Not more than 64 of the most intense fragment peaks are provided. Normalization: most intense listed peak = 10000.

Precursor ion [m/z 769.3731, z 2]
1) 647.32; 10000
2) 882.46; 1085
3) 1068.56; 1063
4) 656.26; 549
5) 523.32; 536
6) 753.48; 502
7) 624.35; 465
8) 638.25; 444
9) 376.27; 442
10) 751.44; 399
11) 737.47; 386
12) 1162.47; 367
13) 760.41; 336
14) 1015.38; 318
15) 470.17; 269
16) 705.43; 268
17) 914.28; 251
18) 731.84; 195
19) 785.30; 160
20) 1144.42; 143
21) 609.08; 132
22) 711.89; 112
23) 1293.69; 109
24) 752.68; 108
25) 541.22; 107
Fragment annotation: {"376.27": "y(1)", "470.17": "b(5)", "523.32": "y(2)", "624.35": "y(3)", "638.25": "b(6)-H2O", "647.32": "y(9)²⁺", "656.26": "b(6)", "753.48": "y(4)", "760.41": "prec-H2O²⁺", "785.30": "b(7)", "882.46": "y(5)", "914.28": "b(8)", "1015.38": "b(9)", "1068.56": "y(6)", "1144.42": "b(10)-H2O", "1162.47": "b(10)", "1293.69": "y(9)"}
Assignment: DEPGAWEETFK[+229.1629]
Confidence: 99%
PTMs: a TMT 6/10/11-plex tag on K11 | Chemical formula: C67[13C]4H101N14[15N]O23 | Theoretical neutral mass: 1536.7299 Da | Mass error: +1.1 ppm | Intensity explained: 91% | Backbone bonds with an ion: 7 of 10 | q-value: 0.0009 | Source protein: Neutral alpha-glucosidase AB (GANAB, Q14697) | Species: Homo sapiens

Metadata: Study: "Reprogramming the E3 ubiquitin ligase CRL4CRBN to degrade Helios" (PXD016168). Biological source: Homo sapiens. The sample: run type: fraction series; strain: Jurkat; material: cells; health: T-cell acute lymphoblastic leukemia cell line; time: 4 hours; tmt channels: vehicle (DMSO) x3, ALV1 1 µM, ALV2 1 µM; fraction: 2. Cleavage enzyme: trypsin. The spectra come from Orbitrap Fusion Lumos, and fragmentation was by CID. Fragment tolerance: 0.5 m/z.